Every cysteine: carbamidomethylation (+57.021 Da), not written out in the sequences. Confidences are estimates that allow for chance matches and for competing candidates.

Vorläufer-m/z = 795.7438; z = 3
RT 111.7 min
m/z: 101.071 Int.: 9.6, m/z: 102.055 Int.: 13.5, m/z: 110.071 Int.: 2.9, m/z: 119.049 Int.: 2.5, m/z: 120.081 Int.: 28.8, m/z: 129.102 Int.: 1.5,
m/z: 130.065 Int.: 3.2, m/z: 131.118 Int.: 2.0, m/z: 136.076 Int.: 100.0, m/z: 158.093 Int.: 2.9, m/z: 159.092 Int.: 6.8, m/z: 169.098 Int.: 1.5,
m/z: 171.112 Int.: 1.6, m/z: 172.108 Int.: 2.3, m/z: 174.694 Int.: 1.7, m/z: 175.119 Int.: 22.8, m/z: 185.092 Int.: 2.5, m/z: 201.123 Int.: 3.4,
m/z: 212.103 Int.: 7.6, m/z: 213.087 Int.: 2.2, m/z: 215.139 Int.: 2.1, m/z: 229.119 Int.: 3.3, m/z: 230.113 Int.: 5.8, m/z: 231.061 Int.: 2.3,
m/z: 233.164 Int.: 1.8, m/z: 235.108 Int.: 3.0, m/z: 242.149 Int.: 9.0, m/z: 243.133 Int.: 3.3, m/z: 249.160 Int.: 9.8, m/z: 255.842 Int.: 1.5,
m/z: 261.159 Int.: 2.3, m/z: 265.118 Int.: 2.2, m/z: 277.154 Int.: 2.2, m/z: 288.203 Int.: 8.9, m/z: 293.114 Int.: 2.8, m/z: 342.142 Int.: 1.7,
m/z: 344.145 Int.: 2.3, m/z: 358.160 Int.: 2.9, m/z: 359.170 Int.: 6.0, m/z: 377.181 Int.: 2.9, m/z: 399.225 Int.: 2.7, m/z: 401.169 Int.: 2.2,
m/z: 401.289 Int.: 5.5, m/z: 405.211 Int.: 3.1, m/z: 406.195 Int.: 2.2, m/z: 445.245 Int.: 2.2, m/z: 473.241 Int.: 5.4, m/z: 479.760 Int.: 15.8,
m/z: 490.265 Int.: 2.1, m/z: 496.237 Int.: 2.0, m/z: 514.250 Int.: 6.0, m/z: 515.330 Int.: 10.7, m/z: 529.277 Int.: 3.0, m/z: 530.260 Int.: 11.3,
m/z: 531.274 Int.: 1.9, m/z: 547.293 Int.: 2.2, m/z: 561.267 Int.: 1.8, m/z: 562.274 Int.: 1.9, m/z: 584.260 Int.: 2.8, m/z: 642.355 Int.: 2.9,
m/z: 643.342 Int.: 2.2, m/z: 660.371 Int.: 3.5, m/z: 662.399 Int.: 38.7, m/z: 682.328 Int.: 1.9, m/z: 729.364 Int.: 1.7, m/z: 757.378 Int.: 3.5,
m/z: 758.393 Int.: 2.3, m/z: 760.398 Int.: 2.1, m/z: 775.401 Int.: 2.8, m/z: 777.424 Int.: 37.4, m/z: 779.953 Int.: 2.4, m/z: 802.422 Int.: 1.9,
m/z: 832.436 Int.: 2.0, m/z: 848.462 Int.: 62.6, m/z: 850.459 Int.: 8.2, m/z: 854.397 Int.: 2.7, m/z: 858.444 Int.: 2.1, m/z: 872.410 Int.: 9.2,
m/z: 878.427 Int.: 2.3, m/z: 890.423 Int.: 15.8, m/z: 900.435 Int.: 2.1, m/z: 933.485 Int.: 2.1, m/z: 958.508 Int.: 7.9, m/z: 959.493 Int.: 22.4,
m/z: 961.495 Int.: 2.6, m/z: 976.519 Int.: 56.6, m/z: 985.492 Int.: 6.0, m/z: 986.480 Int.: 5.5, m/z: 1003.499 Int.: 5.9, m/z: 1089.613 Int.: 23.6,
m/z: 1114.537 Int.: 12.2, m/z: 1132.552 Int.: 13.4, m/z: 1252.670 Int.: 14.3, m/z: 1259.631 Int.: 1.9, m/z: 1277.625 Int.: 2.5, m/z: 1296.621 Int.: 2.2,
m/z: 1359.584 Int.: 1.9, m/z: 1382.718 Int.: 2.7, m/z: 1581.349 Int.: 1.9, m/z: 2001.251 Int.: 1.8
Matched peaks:
* 175.12 = y1
* 288.20 = y2
* 401.29 = y3
* 515.33 = y4
* 662.40 = y5
* 777.42 = y6
* 848.46 = y7
* 976.52 = y8
* 1089.61 = y9
* 1252.67 = y10
* 230.11 = b2
* 377.18 = b3
* 490.27 = b4
* 547.29 = b5
* 660.37 = b6
* 775.40 = b7
* 890.42 = b8
* 1003.50 = b9
* 1132.55 = b10
* 158.09 = y1-NH3
* 760.40 = y6-NH3
* 958.51 = y8-H2O
* 959.49 = y8-NH3
* 479.76 = y8-H2O++
* 212.10 = b2-H2O
* 213.09 = b2-NH3
* 359.17 = b3-H2O
* 473.24 = b4-NH3
* 529.28 = b5-H2O
* 530.26 = b5-NH3
* 642.36 = b6-H2O
* 643.34 = b6-NH3
* 872.41 = b8-H2O
* 985.49 = b9-H2O
* 986.48 = b9-NH3
* 1114.54 = b10-H2O
* 101.07 = a1
* 171.11 = LG internal
* 201.12 = LD-CO internal
* 215.14 = LE-CO internal
* 229.12 = LD internal
* 231.06 = DD internal
* 233.16 = FL-CO internal
* 242.15 = LQ internal
* 243.13 = LE internal
* 249.16 = YL-CO internal
* 261.16 = FL internal
* 265.12 = EY-CO internal
* 277.15 = YL internal
* 293.11 = EY internal
* 344.15 = LDD internal
* 358.16 = DLE internal
* 399.23 = LGLD internal
* 401.17 = GLDD internal
* 405.21 = YLQ internal
* 406.20 = LEY internal
* 102.06 = immonium E
* 120.08 = immonium F
* 136.08 = immonium Y
Likeliest peptide: QTFLGLDDLEYLQADFNLLR selected as M+1, 90%
Mods: none
Monoisotopic mass: 2383.2060 Da
Matched intensity: 87%
Protein match: SLIT and NTRK-like protein 1 (SLITRK1, Q96PX8)
Position in protein: 124-143
Species: Homo sapiens

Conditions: The sample analysed here came from Homo sapiens. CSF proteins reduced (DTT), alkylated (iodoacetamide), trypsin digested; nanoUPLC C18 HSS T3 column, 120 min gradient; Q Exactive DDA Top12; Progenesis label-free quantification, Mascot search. Sample conditions: material: cerebrospinal fluid; method: label-free nanoLC-MS/MS, Q Exactive DDA Top12. How were the ions fragmented? By HCD.